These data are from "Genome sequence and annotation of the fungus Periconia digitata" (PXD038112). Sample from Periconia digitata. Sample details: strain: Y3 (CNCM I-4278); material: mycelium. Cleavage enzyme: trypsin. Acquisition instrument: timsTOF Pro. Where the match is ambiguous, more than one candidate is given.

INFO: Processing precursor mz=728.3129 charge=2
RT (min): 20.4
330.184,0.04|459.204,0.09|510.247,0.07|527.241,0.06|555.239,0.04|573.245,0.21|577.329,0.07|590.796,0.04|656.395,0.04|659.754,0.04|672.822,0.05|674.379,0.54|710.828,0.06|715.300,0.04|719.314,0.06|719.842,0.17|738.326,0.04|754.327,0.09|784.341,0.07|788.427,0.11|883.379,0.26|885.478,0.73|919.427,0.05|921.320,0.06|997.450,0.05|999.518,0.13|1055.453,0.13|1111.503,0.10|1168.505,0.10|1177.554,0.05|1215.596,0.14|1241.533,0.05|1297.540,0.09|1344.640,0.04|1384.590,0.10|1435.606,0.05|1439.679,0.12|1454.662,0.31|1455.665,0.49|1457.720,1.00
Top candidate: ASEGDIEDETSFR
Confidence in the match: confident, 99%
Not ruled out: nothing close
Bond coverage: 6 of 12; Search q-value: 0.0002; Taxon: Periconia digitata; Precursor neutral mass: 1454.611 Da
Ions assigned:
555.239: b6-H2O
573.245: b6
719.314: prec-H2O++
754.327: y6
883.379: y7
1111.503: y9
1168.505: y10
1297.540: y11
1384.590: y12